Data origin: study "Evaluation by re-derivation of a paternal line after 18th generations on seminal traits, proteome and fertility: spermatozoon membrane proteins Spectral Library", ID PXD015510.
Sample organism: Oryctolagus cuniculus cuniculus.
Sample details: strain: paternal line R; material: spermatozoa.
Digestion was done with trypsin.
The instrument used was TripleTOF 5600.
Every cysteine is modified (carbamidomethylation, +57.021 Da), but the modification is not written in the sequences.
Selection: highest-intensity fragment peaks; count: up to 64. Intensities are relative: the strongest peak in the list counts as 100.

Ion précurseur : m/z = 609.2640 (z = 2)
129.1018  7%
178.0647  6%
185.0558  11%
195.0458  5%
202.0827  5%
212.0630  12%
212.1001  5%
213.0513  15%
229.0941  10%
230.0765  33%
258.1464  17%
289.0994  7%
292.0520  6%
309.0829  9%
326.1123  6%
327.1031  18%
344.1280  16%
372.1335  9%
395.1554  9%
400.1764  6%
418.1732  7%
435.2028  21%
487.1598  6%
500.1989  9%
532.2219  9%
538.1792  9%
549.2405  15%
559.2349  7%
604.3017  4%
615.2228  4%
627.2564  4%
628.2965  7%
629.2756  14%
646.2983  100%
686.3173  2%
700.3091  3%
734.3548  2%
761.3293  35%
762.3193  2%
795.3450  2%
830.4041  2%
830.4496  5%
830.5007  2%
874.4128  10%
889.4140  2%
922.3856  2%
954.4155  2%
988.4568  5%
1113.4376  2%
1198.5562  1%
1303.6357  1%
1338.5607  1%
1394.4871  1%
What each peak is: y1-H2O at 129.10, a2 at 202.08, b2-H2O at 212.06, b2-NH3 at 213.05, int(NN) at 229.09, b2 at 230.08, y2-NH3 at 258.15, int(CQ) at 289.10, b3-H2O at 326.11, int(PNC) at 372.13, y3-NH3 at 418.17, y3 at 435.20, int(DPNC) at 487.16, y4-NH3 at 532.22, y4 at 549.24, y5-NH3 at 629.28, y5 at 646.30, y6 at 761.33, y7 at 874.41, y8 at 988.46
Leading candidate: DNNIDPNCQK
Estimated confidence: 0.99
Monoisotopic mass: 1216.5143 Da; Precursor mass error: -0.7 ppm; Matched intensity: 67%; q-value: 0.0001; From protein: Zonadhesin (ZAN, P57999); Residues: 1556-1565